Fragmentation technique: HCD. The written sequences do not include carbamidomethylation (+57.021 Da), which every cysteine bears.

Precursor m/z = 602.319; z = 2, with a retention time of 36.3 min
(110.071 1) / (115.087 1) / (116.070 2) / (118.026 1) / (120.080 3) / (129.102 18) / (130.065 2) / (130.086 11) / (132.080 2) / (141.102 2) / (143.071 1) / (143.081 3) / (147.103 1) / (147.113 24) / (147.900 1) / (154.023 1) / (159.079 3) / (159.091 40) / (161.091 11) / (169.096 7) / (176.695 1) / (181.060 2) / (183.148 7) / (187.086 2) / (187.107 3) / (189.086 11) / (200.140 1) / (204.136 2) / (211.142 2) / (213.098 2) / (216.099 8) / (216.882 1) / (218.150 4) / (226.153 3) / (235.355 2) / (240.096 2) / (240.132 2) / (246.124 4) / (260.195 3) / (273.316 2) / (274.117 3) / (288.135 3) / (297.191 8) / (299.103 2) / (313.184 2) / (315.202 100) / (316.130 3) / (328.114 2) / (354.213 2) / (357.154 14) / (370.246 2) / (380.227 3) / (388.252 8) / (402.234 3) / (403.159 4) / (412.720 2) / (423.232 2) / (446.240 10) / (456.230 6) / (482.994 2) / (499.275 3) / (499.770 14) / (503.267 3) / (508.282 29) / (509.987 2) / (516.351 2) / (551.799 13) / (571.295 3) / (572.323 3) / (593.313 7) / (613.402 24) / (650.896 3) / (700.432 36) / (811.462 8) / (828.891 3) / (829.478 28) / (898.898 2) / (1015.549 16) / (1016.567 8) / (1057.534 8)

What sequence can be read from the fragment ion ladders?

From precursor m/z 602.319 and charge 2+, the neutral mass comes to 1202.623 Da.

Starting from water plus a proton (19.018), the y series reads from the C-terminus:
y1 147.113: +128.095 = K
y2 260.195: +113.082 = L/I
y3 388.252: +128.057 = Q
y4 516.351: +128.099 = K
y5 613.402: +97.051 = P
y6 700.432: +87.030 = S
y7 829.478: +129.046 = E
y8 1015.549: +186.071 = W
MH+ - last y ion: 188.08 = a gap (could be G + M, or S + T, in either order)

b series | from N-terminus | start H+ (1.007):
b2 189.086: +188.079 = a gap (could be G + M, or S + T, in either order)
b? 1057.534: +868.448 = a stretch that the mass alone does not identify
The last b ion falls 128.09 short of MH+ minus water, which corresponds to K

The steps fix [188.079 Da]WESPKQLK, where a mass stands for residues that they leave open. Read L as L or I.

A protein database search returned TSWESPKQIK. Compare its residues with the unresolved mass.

Gap 188.079 -> TS (188.080)
The peptide's calculated mass is 1202.630 Da.

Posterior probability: 0.99
Fragment assignments: 129.102 = y1-H2O+; 130.086 = y1-NH3+; 147.113 = y1+; 159.091 = W immonium; 161.091 = a2+; 189.086 = b2+; 226.153 = internal-PK; 246.124 = internal-SW-CO; 260.195 = y2+; 274.117 = internal-SW; 288.135 = internal-WE-CO; 313.184 = internal-SPK; 316.130 = internal-WE; 354.213 = internal-PKQ; 357.154 = b3-H2O+; 370.246 = y3-H2O+; 388.252 = y3+; 403.159 = internal-SWE; 499.275 = y8-H2O++; 499.770 = y8-NH3++; 508.282 = y8++; 516.351 = y4+; 551.799 = y9++; 593.313 = precursor-H2O++; 613.402 = y5+; 700.432 = y6+; 811.462 = y7-H2O+; 829.478 = y7+; 1015.549 = y8+; 1057.534 = b9+